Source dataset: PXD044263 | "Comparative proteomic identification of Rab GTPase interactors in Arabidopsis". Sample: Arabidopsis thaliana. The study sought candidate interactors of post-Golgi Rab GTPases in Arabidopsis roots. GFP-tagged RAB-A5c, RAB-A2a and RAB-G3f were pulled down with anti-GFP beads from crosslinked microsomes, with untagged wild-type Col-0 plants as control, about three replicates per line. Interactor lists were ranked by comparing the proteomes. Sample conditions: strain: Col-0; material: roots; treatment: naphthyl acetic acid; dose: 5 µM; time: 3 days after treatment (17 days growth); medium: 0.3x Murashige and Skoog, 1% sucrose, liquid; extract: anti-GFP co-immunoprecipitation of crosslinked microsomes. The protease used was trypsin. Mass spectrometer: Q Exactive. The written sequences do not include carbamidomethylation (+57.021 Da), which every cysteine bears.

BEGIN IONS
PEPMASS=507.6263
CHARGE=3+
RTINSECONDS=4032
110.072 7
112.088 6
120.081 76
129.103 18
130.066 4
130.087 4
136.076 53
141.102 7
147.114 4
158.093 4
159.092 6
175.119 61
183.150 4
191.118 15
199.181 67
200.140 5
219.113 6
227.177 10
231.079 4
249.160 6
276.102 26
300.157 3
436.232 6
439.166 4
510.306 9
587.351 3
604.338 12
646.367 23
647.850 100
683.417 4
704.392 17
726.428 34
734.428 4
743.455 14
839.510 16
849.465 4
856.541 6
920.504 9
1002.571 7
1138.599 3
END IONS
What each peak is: 175.12 -> y1 +R, 743.46 -> y6, 856.54 -> y7 +L, 510.31 -> y8 2+ +Y, 604.34 -> y10 2+ +GM, 647.85 -> y11 2+ +S, 704.39 -> y12 2+ +I, 227.18 -> b2 +II, 158.09 -> y1-NH3, 726.43 -> y6-NH3, 839.51 -> y7-NH3, 1002.57 -> y8-NH3, 199.18 -> a2, 276.10 -> internal-SGM, 300.16 -> internal-LGE, 439.17 -> internal-SGMY, 112.09 -> R-NH3 immonium, 136.08 -> Y immonium
Ranked matches:
1. IISGMYLGEILRR (prob. 99%)
Molecular formula: C68H117N19O18S | Theoretical neutral mass: 1519.8545 Da | Error: +1.7 ppm | Bond coverage: 7 of 12 | Measured neutral mass: 1519.857 Da | Stretches of unproven order: G4-M5, G8-R12